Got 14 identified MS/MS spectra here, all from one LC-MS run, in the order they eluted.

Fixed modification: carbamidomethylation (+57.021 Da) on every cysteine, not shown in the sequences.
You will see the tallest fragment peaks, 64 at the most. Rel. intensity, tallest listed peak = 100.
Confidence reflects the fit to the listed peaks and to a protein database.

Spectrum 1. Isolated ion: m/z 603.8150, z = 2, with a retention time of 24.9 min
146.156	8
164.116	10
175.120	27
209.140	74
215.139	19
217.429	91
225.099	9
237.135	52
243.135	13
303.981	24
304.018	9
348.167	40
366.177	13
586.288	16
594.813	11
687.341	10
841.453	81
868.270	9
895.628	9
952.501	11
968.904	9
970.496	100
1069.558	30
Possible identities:
* HVEPNNEVIR: 90%
Calculated monoisotopic mass: 1205.6153 Da; Bonds covered: 4 of 9; Taxon: Danio rerio
Annotation: y1+ = 175.120 | y7+ = 841.453 | y8+ = 970.496 | y9+ = 1069.558 | b2+ = 237.135 | b3+ = 366.177 | b3-H2O+ = 348.167 | a2+ = 209.140 | prec-H2O++ = 594.813

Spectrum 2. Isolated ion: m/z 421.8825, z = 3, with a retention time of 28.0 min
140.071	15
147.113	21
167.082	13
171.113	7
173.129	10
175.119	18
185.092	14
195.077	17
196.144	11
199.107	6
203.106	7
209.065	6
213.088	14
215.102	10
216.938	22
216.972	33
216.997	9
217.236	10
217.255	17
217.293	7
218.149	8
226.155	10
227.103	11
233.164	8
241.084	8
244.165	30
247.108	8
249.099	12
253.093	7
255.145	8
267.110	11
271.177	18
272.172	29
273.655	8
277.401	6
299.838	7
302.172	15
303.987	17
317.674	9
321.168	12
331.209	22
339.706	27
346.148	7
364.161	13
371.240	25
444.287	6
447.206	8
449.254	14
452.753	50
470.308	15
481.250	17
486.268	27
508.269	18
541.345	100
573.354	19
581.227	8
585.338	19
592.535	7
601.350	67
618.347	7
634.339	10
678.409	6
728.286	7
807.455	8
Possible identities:
* ETEPEHPLGVR: 99%
Calculated monoisotopic mass: 1262.6255 Da; Bonds covered: 7 of 10; Taxon: Danio rerio
Annotation: y1+ = 175.119 | y3+ = 331.209 | y4+ = 444.287 | y5+ = 541.345 | y5++ = 271.177 | y6+ = 678.409 | y6++ = 339.706 | y7+ = 807.455 | y8++ = 452.753 | y8+++ = 302.172 | y9-H2O++ = 508.269 | b2-H2O+ = 213.088 | a2+ = 203.106 | internal PEH = 364.161

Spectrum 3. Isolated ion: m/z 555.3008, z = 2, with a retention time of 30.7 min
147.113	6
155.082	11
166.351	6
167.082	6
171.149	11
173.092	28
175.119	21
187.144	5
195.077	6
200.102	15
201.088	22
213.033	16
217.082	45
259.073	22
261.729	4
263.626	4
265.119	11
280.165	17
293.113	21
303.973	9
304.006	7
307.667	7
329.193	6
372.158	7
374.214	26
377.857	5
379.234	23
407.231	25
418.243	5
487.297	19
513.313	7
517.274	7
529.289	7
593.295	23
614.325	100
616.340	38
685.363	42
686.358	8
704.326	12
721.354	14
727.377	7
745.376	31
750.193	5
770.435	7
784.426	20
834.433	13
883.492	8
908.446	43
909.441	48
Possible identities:
* EPVVAPSTPGR: 99%
Calculated monoisotopic mass: 1108.5877 Da; Bonds covered: 7 of 10; Taxon: Danio rerio
Annotation: y1+ = 175.119 | y3+ = 329.193 | y5+ = 517.274 | y6+ = 614.325 | y6++ = 307.667 | y7+ = 685.363 | y8+ = 784.426 | y9+ = 883.492 | b4-H2O+ = 407.231

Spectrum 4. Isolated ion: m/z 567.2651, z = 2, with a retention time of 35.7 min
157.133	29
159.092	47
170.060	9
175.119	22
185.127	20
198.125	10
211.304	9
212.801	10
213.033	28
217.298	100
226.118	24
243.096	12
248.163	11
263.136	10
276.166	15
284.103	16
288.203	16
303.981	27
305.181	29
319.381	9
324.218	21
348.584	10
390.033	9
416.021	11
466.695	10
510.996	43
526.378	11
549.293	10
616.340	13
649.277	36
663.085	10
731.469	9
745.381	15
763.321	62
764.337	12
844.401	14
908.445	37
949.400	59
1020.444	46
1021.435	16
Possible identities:
* IAWNDEETR: 99%
Calculated monoisotopic mass: 1132.5149 Da; Bonds covered: 6 of 8; Taxon: Danio rerio
Annotation: y1+ = 175.119 | y2+ = 276.166 | y5+ = 649.277 | y6+ = 763.321 | y7+ = 949.400 | y8+ = 1020.444 | b2+ = 185.127 | y7-NH3++ = 466.695 | a2+ = 157.133 | imm W = 159.092

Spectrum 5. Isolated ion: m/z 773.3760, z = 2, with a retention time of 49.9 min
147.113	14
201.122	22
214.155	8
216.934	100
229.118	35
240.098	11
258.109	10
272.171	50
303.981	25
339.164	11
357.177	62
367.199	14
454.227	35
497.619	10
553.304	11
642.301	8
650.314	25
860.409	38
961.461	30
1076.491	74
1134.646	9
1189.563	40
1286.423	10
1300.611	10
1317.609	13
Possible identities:
* VEQLDTSGYVSGYK: 99%
Calculated monoisotopic mass: 1544.7359 Da; Bonds covered: 9 of 13; Taxon: Danio rerio
Annotation: y1+ = 147.113 | y3+ = 367.199 | y4+ = 454.227 | y5+ = 553.304 | y8+ = 860.409 | y9+ = 961.461 | y10+ = 1076.491 | y11+ = 1189.563 | y12+ = 1317.609 | b2+ = 229.118 | b3+ = 357.177 | y12-NH3+ = 1300.611 | y12-H2O++ = 650.314 | b3-H2O+ = 339.164 | a2+ = 201.122 | internal EQ-H2O = 240.098 | internal EQ = 258.109

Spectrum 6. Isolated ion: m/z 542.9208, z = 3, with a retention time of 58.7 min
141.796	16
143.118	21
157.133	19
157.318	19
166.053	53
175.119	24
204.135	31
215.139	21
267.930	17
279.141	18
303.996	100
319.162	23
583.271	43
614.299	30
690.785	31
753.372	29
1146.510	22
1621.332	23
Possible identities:
* FHTVEMEGLTYDGK: 90%
Calculated monoisotopic mass: 1625.7396 Da; Bonds covered: 5 of 13; Taxon: Danio rerio
Annotation: y2+ = 204.135 | y3+ = 319.162 | y5+ = 583.271 | y7+ = 753.372 | b5+ = 614.299

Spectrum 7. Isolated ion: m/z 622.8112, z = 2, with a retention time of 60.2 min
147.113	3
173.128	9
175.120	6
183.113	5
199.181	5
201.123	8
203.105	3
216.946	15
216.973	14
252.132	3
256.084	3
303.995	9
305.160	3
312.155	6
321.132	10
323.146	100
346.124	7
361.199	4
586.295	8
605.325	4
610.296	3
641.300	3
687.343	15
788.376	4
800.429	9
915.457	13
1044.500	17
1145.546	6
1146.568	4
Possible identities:
* VTEDITTFYR: 99%
Calculated monoisotopic mass: 1243.6085 Da; Bonds covered: 7 of 9; Taxon: Danio rerio
Annotation: y1+ = 175.120 | y4+ = 586.295 | y5+ = 687.343 | y6+ = 800.429 | y7+ = 915.457 | y8+ = 1044.500 | y9+ = 1145.546 | b2+ = 201.123 | b2-H2O+ = 183.113 | b3-H2O+ = 312.155 | a2+ = 173.128 | internal TED = 346.124

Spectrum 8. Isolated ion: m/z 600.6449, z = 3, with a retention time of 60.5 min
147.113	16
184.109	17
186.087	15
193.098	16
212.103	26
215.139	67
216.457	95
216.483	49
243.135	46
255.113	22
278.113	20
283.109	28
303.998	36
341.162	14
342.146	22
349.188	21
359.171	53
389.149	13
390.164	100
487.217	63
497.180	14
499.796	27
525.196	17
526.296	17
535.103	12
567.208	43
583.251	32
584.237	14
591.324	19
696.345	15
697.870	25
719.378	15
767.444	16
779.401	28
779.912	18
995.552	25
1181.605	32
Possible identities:
* IEYGGVGEEVQIEHIK: 90%
Calculated monoisotopic mass: 1798.9101 Da; Bonds covered: 7 of 15; Taxon: Danio rerio
Annotation: y1+ = 147.113 | y4+ = 526.296 | y6+ = 767.444 | y8+ = 995.552 | y10+ = 1181.605 | y13++ = 697.870 | y14++ = 779.401 | b2+ = 243.135 | a2+ = 215.139 | internal YGG = 278.113

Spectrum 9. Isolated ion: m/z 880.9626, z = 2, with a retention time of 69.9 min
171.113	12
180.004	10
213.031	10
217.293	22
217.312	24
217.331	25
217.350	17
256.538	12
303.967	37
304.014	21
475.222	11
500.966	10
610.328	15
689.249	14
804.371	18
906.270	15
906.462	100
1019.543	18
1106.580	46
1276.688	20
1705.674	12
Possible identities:
* VAADQGLSLPAQFSTQK: 90%
Calculated monoisotopic mass: 1759.9105 Da; Bonds covered: 6 of 16; Taxon: Danio rerio
Annotation: y5+ = 610.328 | y8+ = 906.462 | y9+ = 1019.543 | y10+ = 1106.580 | y12+ = 1276.688 | b2+ = 171.113

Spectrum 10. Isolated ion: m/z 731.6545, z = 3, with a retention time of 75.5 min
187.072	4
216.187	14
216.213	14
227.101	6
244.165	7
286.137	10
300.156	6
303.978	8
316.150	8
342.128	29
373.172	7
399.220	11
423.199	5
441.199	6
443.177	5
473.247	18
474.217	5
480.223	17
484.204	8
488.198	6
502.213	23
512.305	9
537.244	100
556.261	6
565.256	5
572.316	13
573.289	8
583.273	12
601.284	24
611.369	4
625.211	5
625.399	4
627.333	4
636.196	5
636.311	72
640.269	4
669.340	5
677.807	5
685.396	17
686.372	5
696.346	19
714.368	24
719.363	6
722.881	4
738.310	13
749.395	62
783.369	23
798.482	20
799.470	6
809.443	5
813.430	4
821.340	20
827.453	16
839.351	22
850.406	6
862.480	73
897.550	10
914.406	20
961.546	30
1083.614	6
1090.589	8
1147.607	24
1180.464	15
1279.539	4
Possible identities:
* DAHGDEITPEDVMSAAM(ox)YPK: 90%
Calculated monoisotopic mass: 2191.9402 Da; Bonds covered: 9 of 19; Taxon: Danio rerio
Annotation: y2+ = 244.165 | y6+ = 696.346 | y7+ = 783.369 | y8+ = 914.406 | y12++ = 677.807 | b2+ = 187.072 | b6+ = 625.211 | b7+ = 738.310 | b8+ = 839.351 | b11+ = 1180.464 | b12+ = 1279.539 | b12++ = 640.269 | y4-NH3+ = 537.244 | y8-CH4SO+ = 850.406 | b8-H2O+ = 821.340 | internal PED = 342.128 | internal PEDV = 441.199 | internal TPED = 443.177
Likely co-fragmented peptide: SDIGEVLLVGGM(ox)TR/2 at m/z 731.88, with b3+ = 316.150 | b4+ = 373.172 | y3+ = 423.199 | y4+ = 480.223 | b5+ = 502.213 | b6+ = 601.284 | y6+ = 636.311 | b7+ = 714.368 | y7+ = 749.395 | b8+ = 827.453 | y8+ = 862.480 | y9+ = 961.546 | y10+ = 1090.589 | y11+ = 1147.607

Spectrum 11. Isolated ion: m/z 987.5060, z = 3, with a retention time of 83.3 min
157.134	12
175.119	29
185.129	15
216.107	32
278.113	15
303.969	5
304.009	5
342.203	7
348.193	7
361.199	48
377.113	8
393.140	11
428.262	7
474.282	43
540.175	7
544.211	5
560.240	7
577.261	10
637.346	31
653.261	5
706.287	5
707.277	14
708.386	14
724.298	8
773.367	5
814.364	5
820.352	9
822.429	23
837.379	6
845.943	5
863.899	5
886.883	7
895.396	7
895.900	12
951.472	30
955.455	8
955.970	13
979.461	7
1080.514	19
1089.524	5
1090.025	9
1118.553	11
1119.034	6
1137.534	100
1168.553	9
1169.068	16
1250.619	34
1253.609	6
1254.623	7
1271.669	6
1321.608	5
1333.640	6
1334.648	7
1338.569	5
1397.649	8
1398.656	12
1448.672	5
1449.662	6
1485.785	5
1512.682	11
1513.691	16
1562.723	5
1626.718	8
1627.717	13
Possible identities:
* LLDLGITGPEGHVLSHPEEVETEAVYR: 90%
Calculated monoisotopic mass: 2959.4927 Da; Bonds covered: 7 of 26; Taxon: Danio rerio
Annotation: y1+ = 175.119 | y11+ = 1321.608 | y13++ = 773.367 | y19++ = 1089.524 | y21++ = 1168.553 | y23++ = 1253.609 | b3+ = 342.203 | b14++ = 708.386 | y19-H2O++ = 1080.514 | y19++ 13C = 1090.025
Likely co-fragmented peptide: ALYNDM(ox)LGEENAYLWR/2 at m/z 987.46, with b2+ = 185.129 | b3+ = 348.193 | y2+ = 361.199 | y3+ = 474.282 | b5+ = 577.261 | y4+ = 637.346 | b6+ = 724.298 | b7+ = 837.379 | y7+ = 951.472 | y9+ = 1137.534 | y10+ = 1250.619 | y11+ = 1397.649 | y12+ = 1512.682 | y13+ = 1626.718

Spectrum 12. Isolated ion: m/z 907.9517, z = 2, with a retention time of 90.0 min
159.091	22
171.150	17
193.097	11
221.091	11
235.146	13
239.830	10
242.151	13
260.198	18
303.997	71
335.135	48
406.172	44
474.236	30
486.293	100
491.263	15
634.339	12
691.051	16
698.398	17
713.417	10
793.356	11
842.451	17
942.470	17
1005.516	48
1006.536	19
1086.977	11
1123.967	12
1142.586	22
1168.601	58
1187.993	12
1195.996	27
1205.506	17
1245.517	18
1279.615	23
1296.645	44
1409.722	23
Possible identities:
* GYNALQYYENLPELK: 99%
Calculated monoisotopic mass: 1813.8887 Da; Bonds covered: 10 of 14; Taxon: Danio rerio
Annotation: y2+ = 260.198 | y4+ = 486.293 | y6+ = 713.417 | y7+ = 842.451 | y8+ = 1005.516 | y9+ = 1168.601 | y10+ = 1296.645 | y11+ = 1409.722 | b2+ = 221.091 | b3+ = 335.135 | b4+ = 406.172 | y10-NH3+ = 1279.615 | b7-NH3+ = 793.356 | a2+ = 193.097 | internal LQ = 242.151

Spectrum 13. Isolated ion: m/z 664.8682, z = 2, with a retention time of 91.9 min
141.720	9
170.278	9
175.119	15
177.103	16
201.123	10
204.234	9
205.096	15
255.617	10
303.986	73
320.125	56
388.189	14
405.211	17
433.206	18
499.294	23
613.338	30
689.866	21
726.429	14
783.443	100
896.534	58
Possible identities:
* GFDILGINPVQR: 99%
Calculated monoisotopic mass: 1327.7248 Da; Bonds covered: 8 of 11; Taxon: Danio rerio
Annotation: y1+ = 175.119 | y4+ = 499.294 | y5+ = 613.338 | y6+ = 726.429 | y7+ = 783.443 | y8+ = 896.534 | b2+ = 205.096 | b3+ = 320.125 | b4+ = 433.206 | a2+ = 177.103 | a4+ = 405.211

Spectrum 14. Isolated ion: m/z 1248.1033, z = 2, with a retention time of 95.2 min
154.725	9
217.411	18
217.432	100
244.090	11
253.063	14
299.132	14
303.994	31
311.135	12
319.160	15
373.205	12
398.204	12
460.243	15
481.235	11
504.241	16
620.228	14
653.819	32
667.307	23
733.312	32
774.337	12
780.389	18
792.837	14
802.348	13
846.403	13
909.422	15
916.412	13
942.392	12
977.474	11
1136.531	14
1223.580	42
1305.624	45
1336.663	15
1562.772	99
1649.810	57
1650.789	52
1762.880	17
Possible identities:
* IDQDNFLSPEISGGIELYNADGK: 90%
Calculated monoisotopic mass: 2494.1864 Da; Bonds covered: 10 of 22; Taxon: Danio rerio
Annotation: y3+ = 319.160 | y5+ = 504.241 | y6+ = 667.307 | y7+ = 780.389 | y8+ = 909.422 | y12+ = 1223.580 | y13+ = 1336.663 | y15+ = 1562.772 | y16+ = 1649.810 | y17+ = 1762.880 | b6+ = 733.312 | b7+ = 846.403 | b8-NH3+ = 916.412 | internal DQ = 244.090

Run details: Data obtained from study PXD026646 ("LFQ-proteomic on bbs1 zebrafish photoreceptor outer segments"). Source organism: Danio rerio. Experimental condition: material: photoreceptor outer segments (retina); genotype: bbs1 knockout; time: adult, 5 months; extract: sucrose gradient enriched outer segments. Enzyme used for proteolysis: trypsin. Mass spectrometer Q Exactive HF, fragmentation HCD.